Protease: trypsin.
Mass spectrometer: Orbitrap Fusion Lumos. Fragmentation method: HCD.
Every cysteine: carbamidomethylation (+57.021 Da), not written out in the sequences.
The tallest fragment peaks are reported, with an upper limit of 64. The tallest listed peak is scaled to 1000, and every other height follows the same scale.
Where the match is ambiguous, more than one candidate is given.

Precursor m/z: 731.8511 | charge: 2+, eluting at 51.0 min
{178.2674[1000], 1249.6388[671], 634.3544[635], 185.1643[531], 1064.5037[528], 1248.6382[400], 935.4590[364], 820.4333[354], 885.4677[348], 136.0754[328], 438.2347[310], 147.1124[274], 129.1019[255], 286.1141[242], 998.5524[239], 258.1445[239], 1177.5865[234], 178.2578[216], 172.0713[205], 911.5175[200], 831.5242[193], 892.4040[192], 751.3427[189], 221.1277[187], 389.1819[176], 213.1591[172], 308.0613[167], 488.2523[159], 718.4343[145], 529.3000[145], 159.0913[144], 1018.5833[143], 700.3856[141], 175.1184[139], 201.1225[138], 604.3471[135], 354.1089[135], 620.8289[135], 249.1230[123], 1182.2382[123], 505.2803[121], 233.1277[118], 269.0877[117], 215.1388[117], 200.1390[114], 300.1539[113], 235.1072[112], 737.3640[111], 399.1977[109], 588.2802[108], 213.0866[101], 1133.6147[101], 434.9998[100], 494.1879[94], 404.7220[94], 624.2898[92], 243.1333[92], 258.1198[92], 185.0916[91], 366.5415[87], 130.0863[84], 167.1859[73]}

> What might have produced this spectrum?
1. GNNLEDWPVYQK (0.99)

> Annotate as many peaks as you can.
129.1019: y1-H2O
130.0863: y1-NH3
136.0754: imm. Y
147.1124: y1
159.0913: imm. W
172.0713: b2
258.1198: a3
258.1445: y2-NH3
269.0877: b3-NH3
286.1141: b3
399.1977: b4
438.2347: y3
488.2523: internal-PVYQ
634.3544: y5
820.4333: y6
935.4590: y7
1064.5037: y8
1177.5865: y9

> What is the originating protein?
Tetraspanin (CD82, A0A096N0U8, Papio anubis), residues 203 to 214.

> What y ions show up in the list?
y1, y3, y5, y6, y7, y8 and y9.

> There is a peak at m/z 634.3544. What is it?
The peak at m/z 634.3544 is y5: the last 5 residues (PVYQK), charge 1+.

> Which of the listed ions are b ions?
b2, b3 and b4.